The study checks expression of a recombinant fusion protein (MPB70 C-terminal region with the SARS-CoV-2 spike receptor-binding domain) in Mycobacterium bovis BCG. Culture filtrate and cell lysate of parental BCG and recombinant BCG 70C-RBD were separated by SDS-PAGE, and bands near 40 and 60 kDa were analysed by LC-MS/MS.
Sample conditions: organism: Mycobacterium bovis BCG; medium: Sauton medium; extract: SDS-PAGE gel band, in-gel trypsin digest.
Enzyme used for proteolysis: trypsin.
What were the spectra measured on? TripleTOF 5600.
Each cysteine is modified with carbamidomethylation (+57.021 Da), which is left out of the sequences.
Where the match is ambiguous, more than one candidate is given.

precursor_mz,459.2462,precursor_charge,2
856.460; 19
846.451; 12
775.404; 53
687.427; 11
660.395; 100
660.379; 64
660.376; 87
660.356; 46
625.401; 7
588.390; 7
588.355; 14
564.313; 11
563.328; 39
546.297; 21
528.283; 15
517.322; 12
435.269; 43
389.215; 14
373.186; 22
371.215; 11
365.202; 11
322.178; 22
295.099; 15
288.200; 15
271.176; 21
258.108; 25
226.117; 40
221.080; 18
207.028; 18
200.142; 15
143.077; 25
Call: AADPQFLR
Match confidence: 0.99
PTMs: none
Theoretical neutral mass: 916.4767 Da
Intensity explained: 42%
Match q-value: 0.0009
Precursor neutral mass: 916.478 Da
Explained peaks: y5 (660.379), y6 (775.404), y3 (435.269), y4 (563.328), b3 (258.108), y5-NH3 2+ (322.178), internal PQF (373.186), y4-NH3 (546.297), y2-NH3 (271.176), y2 (288.200), internal QFL (389.215), y7 (846.451)